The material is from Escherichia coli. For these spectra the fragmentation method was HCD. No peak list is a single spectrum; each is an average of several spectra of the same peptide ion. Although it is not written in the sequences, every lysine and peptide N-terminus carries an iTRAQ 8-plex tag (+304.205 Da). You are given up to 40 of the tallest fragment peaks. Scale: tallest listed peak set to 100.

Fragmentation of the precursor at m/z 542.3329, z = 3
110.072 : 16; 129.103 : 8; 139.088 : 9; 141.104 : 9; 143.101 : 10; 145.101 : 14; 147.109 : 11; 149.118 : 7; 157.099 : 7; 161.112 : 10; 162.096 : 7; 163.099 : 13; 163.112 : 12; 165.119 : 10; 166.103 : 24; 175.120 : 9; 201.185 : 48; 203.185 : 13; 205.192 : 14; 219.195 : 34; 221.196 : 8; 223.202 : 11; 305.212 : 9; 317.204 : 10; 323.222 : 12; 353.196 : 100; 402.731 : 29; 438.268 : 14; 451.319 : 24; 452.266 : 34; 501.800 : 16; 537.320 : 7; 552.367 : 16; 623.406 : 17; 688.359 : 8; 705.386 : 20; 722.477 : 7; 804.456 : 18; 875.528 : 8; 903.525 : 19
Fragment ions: 451.32 = y1 +K; 552.37 = y2 +T; 623.41 = y3 +A; 722.48 = y4 +V; 705.39 = b3 +RED; 353.20 = b3^2+; 804.46 = b4 +V; 402.73 = b4^2+; 903.53 = b5 +V; 452.27 = b5^2+; 501.80 = b6^2+ +V; 537.32 = b7^2+ +A; 688.36 = b3-NH3; 875.53 = a5; 305.21 = tag ion
Top candidate: REDVVVATK - 99%
Modified residues: only the fixed ones
Chemical formula: C57[13C]14H125N19[15N]2O21
Calculated monoisotopic mass: 1623.9769 Da
Cleavages seen: 6 of 8
Protein match: 1-deoxyxylulose-5-phosphate synthase YajO (yajO, P77735)
Location: 80-88
Organism: Escherichia coli
Residues the ladder does not order: R1-D3